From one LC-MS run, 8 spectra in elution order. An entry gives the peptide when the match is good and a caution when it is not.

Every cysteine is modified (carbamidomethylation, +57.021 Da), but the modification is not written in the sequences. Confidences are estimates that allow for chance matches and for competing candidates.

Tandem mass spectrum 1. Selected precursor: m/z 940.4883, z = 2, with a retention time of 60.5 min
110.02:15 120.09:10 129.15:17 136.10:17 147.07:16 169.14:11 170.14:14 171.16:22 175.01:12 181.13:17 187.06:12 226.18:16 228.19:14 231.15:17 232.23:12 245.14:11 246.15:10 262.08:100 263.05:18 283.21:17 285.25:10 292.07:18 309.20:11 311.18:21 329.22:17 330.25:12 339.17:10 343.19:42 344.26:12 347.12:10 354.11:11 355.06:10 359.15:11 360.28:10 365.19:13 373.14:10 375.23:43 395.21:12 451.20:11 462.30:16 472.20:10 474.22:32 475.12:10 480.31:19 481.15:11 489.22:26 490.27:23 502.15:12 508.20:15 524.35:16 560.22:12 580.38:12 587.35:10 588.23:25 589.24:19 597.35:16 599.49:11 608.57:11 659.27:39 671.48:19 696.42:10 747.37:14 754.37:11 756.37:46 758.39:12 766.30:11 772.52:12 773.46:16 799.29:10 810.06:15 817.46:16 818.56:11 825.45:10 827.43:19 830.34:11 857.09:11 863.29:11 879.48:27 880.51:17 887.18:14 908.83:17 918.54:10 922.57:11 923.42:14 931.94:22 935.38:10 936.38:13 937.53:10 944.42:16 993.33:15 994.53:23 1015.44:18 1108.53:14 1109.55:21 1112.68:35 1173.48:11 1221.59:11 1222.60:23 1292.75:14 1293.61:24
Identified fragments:
147.07,y(1)
246.15,y(2)
343.19,y(3)
480.31,y(4)
879.48,y(8)
994.53,y(9)
1108.53,y(10)
1221.59,y(11)
1292.75,y(12)
696.42,y(13)^2+
810.06,y(15)^2+
262.08,b(2)
375.23,b(3)
489.22,b(4)
588.23,b(5)
659.27,b(6)
772.52,b(7)
228.19,y(2)-H2O
462.30,y(4)-H2O
245.14,b(2)-NH3
472.20,b(4)-NH3
754.37,b(7)-H2O
347.12,a(3)
110.02,imm(H)
880.51,y(8) M+1
Top candidate: NM[Oxidation]INVALNN[Deamidated]GTLQHPVK - 85% / NM[Oxidation]INVALN[Deamidated]NGTLQHPVK - 10%
The peaks do not settle the modification site.
Molecular formula: C80H134N24O26S
Share of listed intensity explained: 33%

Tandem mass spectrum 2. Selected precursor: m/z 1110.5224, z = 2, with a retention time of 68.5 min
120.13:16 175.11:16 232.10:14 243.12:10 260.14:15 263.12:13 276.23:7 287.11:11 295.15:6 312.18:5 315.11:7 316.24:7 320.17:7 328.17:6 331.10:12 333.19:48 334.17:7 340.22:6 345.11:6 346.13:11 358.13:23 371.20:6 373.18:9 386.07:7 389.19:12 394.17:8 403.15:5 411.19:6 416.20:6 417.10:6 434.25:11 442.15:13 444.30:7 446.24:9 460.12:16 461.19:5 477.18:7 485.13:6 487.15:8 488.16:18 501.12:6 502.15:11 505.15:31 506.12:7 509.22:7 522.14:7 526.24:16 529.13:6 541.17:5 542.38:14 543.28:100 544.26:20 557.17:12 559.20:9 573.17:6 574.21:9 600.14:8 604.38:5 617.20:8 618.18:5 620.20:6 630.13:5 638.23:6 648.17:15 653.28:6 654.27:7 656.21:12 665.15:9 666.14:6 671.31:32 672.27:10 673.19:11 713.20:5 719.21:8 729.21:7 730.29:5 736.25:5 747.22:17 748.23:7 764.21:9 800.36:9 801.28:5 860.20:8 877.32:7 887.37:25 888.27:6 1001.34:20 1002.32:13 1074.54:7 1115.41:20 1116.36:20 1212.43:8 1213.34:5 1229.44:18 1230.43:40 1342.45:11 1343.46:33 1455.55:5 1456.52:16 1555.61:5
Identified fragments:
175.11,y(1)
276.23,y(2)
333.19,y(3)
446.24,y(4)
543.28,y(5)
671.31,y(6)
800.36,y(7)
887.37,y(8)
1001.34,y(9)
1230.43,y(11)
1343.46,y(12)
1456.52,y(13)
1555.61,y(14)
263.12,b(2)
320.17,b(3)
434.25,b(4)
505.15,b(5)
665.15,b(6)
764.21,b(7)
877.32,b(8)
315.11,y(3)-H2O
526.24,y(5)-NH3
653.28,y(6)-H2O
654.27,y(6)-NH3
1212.43,y(11)-H2O
416.20,b(4)-H2O
417.10,b(4)-NH3
487.15,b(5)-H2O
488.16,b(5)-NH3
648.17,b(6)-NH3
747.22,b(7)-NH3
860.20,b(8)-NH3
477.18,a(5)
736.25,a(7)
506.12,b(5) M+1
544.26,y(5) M+1
672.27,y(6) M+1
748.23,b(7)-NH3 M+1
801.28,y(7) M+1
888.27,y(8) M+1
1002.32,y(9) M+1
1213.34,y(11)-H2O M+1
Top candidate: FDGNACVILNN[Deamidated]NSEQPIGTR - 30% / FDGNACVILNNN[Deamidated]SEQPIGTR - 30% / FDGNACVILN[Deamidated]NNSEQPIGTR - 30%
The peaks do not settle the modification site.

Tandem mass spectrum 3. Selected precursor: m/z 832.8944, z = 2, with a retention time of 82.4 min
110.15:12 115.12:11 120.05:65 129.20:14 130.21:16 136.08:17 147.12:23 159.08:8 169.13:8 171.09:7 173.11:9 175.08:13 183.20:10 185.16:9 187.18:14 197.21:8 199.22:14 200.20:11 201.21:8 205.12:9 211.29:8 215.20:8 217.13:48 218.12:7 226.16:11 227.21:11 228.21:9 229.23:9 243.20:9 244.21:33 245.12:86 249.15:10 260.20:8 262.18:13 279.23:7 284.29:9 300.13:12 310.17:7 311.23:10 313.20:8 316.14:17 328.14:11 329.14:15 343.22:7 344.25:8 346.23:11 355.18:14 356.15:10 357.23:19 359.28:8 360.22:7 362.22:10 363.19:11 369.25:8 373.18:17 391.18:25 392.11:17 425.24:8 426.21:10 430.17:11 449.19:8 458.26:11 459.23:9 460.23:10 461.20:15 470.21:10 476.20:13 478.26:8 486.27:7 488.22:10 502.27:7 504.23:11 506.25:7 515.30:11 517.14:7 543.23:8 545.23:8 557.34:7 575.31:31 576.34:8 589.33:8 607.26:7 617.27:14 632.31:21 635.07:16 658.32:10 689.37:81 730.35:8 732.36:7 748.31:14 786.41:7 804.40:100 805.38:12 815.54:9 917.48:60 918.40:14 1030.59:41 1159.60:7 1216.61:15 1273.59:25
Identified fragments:
147.12,y(1)
260.20,y(2)
575.31,y(4)
632.31,y(5)
689.37,y(6)
804.40,y(7)
917.48,y(8)
1030.59,y(9)
1159.60,y(10)
1216.61,y(11)
1273.59,y(12)
245.12,b(2)
392.11,b(3)
449.19,b(4)
506.25,b(5)
748.31,b(7)
129.20,y(1)-H2O
243.20,y(2)-NH3
460.23,y(3)-H2O
461.20,y(3)-NH3
557.34,y(4)-H2O
786.41,y(7)-H2O
488.22,b(5)-H2O
617.27,b(6)-H2O
730.35,b(7)-H2O
217.13,a(2)
607.26,a(6)
120.05,imm(F)
576.34,y(4) M+1
805.38,y(7) M+1
918.40,y(8) M+1
Top candidate: DEFGGELIDGGPW[Dioxidation]LK - 90%
Molecular formula: C75H109N17O26
Share of listed intensity explained: 52%
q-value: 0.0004

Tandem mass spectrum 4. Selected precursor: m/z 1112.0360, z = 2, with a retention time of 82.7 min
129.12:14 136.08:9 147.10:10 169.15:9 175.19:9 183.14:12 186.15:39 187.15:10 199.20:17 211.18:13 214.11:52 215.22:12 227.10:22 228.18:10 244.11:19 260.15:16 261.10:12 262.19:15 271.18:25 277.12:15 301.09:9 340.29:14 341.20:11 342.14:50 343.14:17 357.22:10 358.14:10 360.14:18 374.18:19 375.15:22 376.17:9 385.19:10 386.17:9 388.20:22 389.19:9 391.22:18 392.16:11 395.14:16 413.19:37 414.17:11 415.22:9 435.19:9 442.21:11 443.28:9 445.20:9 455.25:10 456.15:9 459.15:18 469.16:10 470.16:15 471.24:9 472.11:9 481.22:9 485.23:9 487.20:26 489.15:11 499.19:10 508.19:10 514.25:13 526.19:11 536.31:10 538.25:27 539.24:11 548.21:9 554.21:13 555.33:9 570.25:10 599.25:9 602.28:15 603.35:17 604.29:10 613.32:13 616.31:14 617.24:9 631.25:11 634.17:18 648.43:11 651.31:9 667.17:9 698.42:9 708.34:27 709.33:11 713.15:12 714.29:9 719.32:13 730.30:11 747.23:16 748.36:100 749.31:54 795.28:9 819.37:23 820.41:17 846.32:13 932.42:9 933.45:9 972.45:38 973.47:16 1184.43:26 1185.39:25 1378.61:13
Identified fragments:
147.10,y(1)
391.22,y(3)
554.21,y(4)
651.31,y(5)
708.34,y(6)
1184.43,y(10)
227.10,b(2)
342.14,b(3)
413.19,b(4)
526.19,b(5)
698.42,b(7)
129.12,y(1)-H2O
277.12,y(2)-NH3
374.18,y(3)-NH3
536.31,y(4)-H2O
395.14,b(4)-H2O
508.19,b(5)-H2O
199.20,a(2)
385.19,a(4)
136.08,imm(Y)
414.17,b(4) M+1
709.33,y(6) M+1
Top candidate: [Acetyl]-ALDALGDQNVPTYDGPYPFK - 90%
Molecular formula: C102H147N23O33
Share of listed intensity explained: 24%
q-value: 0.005
Protein's organism: Salmonella phage

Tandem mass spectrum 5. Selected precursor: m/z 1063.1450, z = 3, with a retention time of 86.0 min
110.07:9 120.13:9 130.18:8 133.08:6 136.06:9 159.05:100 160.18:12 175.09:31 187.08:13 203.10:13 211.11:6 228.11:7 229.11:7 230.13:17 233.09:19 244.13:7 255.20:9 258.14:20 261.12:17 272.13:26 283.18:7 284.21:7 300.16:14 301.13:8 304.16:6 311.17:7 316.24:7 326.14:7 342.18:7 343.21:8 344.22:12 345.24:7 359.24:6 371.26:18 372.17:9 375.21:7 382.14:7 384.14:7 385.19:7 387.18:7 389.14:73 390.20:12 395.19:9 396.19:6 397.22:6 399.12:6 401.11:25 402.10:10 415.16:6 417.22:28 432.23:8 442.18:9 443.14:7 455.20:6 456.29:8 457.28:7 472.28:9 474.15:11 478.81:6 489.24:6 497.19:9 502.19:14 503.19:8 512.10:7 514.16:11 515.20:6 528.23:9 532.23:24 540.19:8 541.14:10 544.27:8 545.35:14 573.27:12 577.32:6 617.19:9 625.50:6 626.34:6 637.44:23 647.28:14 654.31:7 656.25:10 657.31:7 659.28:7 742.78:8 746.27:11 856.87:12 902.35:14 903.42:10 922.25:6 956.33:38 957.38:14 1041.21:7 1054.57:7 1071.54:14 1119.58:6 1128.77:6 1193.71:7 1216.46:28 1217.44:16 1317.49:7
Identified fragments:
175.09,y(1)
304.16,y(2)
417.22,y(3)
532.23,y(4)
647.28,y(5)
746.27,y(6)
956.33,y(8)
478.81,y(8)^2+
1119.58,y(9)
1216.46,y(10)
659.28,y(11)^2+
856.87,y(14)^2+
1071.54,y(19)^2+
1193.71,y(21)^2+
203.10,b(2)
389.14,b(3)
502.19,b(4)
573.27,b(5)
399.12,y(3)-H2O
656.25,b(6)-H2O
110.07,imm(H)
136.06,imm(Y)
159.05,imm(W)
390.20,b(3) M+1
957.38,y(8) M+1
1217.44,y(10) M+1
Top candidate: MAWLATQEN[Deamidated]GDAADHEETPYPLVDDLER - 90%
Molecular formula: C137H203N35O51S
Share of listed intensity explained: 43%
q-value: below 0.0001

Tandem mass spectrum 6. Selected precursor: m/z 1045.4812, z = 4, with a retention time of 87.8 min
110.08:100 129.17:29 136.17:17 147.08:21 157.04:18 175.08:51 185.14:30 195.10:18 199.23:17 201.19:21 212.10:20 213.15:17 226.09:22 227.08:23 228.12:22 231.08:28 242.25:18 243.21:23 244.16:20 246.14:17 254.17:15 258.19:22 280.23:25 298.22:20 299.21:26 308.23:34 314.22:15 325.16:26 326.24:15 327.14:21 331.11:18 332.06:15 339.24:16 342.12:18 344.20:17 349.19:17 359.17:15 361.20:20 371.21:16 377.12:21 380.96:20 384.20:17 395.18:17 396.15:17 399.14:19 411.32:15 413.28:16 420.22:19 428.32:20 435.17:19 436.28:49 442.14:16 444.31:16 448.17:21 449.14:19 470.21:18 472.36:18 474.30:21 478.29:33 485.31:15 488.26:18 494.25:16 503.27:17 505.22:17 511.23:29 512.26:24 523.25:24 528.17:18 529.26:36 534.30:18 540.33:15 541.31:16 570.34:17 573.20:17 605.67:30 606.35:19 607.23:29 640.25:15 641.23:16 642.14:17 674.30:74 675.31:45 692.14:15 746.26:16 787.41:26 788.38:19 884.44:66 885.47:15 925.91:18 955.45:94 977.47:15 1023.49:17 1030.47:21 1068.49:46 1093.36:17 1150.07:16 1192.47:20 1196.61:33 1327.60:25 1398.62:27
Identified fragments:
147.08,y(1)
436.28,y(3)
607.23,y(5)
1093.36,y(9)
1192.47,y(10)
884.44,y(15)^2+
226.09,b(2)
503.27,b(4)
640.25,b(5)
955.45,b(8)
478.29,b(8)^2+
1068.49,b(9)
570.34,b(10)^2+
605.67,b(11)^2+
1150.07,b(20)^2+
258.19,y(2)-H2O
485.31,b(4)-H2O
110.08,imm(H)
136.17,imm(Y)
Top candidate: KPNYHAEDIAAACDTLHEFDLPEHLVVDFSHGNCQ[Deamidated]K - 50% / KPNYHAEDIAAACDTLHEFDLPEHLVVDFSHGN[Deamidated]CQK - 40%
The peaks do not settle the modification site.

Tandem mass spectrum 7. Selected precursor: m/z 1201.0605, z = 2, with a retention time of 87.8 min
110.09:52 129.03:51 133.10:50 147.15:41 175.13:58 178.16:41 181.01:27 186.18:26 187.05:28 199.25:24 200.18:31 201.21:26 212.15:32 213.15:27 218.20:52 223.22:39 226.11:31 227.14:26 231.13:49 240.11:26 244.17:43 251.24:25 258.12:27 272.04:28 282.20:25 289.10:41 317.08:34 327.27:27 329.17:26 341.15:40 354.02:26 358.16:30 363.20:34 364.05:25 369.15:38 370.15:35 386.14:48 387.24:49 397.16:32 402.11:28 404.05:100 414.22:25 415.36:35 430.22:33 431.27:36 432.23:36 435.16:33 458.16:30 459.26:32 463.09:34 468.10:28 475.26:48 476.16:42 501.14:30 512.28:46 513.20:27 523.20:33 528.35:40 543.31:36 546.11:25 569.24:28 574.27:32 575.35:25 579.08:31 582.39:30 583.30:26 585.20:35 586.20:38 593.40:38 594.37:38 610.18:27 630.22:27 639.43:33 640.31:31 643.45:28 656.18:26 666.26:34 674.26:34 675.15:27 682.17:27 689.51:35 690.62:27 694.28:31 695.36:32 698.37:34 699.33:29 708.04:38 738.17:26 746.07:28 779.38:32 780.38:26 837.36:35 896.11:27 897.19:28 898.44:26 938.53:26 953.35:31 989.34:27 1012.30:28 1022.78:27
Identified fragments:
147.15,y(1)
218.20,y(2)
430.22,y(4)
593.40,y(5)
779.38,y(7)
289.10,b(2)
404.05,b(3)
475.26,b(4)
546.11,b(5)
674.26,b(6)
200.18,y(2)-H2O
272.04,b(2)-NH3
386.14,b(3)-H2O
458.16,b(4)-NH3
656.18,b(6)-H2O
133.10,a(1)
Top candidate: CQDAAQQGYANATELADYLVAK at M+1 - 95%
Molecular formula: C102H158N28O37S
Share of listed intensity explained: 20%
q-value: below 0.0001

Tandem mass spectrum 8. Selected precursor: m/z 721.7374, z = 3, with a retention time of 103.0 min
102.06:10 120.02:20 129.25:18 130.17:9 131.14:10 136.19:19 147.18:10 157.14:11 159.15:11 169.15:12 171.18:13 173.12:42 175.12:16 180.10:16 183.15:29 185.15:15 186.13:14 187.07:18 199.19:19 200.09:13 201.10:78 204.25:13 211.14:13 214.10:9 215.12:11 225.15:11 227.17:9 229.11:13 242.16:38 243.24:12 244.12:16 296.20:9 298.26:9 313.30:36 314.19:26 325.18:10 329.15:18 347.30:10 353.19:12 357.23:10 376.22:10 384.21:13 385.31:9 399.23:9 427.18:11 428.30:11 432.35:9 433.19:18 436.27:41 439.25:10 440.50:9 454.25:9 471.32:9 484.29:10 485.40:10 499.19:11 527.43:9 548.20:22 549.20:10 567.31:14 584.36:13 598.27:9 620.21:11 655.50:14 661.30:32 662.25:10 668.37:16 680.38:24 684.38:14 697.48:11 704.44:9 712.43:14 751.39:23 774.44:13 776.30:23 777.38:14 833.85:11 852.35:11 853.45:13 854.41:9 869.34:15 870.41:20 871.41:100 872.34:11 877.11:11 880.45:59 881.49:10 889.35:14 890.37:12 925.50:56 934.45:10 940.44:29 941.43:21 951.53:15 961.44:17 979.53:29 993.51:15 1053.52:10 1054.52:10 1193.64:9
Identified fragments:
147.18,y(1)
204.25,y(2)
433.19,y(4)
548.20,y(5)
661.30,y(6)
774.44,y(7)
871.41,y(8)
436.27,y(8)^2+
877.11,y(17)^2+
925.50,y(18)^2+
201.10,b(2)
880.45,b(9)
993.51,b(10)
1193.64,b(12)
187.07,y(2)-NH3
853.45,y(8)-H2O
296.20,b(3)-H2O
173.12,a(2)
549.20,y(5) M+1
662.25,y(6) M+1
872.34,y(8) M+1
881.49,b(9) M+1
Top candidate: SIIPPGTTLLAEVPLLDNN[Deamidated]GK - 90% / SIIPPGTTLLAEVPLLDN[Deamidated]NGK - 10%
The peaks do not settle the modification site.
Molecular formula: C97H163N23O32
Share of listed intensity explained: 35%

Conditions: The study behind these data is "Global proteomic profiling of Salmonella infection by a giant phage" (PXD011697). The sample comes from Salmonella phage SPN3US. Sample details: material: cells; medium: M9CA medium with glucose. Proteins were proteolysed with trypsin. Spectrometer: Orbitrap Fusion Lumos. The fragment scans are low resolution (about ±0.5 m/z).